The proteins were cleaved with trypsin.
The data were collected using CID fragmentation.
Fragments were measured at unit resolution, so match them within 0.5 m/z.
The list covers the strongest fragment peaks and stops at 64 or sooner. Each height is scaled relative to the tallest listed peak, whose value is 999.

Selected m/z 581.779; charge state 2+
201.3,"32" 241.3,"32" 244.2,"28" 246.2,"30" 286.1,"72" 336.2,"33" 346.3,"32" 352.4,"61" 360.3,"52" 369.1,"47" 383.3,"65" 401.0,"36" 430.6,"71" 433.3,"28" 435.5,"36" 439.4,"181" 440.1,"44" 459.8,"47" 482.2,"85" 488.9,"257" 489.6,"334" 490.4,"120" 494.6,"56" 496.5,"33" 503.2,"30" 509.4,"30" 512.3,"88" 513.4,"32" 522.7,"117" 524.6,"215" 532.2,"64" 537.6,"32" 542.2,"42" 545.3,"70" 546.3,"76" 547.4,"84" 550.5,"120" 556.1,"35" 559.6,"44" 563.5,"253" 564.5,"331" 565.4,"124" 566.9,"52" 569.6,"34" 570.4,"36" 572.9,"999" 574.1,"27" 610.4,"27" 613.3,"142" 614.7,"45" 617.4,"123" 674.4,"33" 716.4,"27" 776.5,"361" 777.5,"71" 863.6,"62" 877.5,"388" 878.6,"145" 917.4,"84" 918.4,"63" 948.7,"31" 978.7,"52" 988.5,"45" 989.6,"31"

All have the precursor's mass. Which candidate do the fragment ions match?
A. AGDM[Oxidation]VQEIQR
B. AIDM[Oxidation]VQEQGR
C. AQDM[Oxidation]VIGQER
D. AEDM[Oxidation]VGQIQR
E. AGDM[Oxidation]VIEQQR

B - AIDM[Oxidation]VQEQGR.

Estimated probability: 0.99
Fragment ions: 360.3 y3 | 489.6 y4 or y8^2 | 546.3 b5 | 572.9 precursor-H2O^2 | 617.4 y5 | 674.4 b6 | 716.4 y6 | 863.6 y7 | 988.5 b9 | 989.6 b9 13C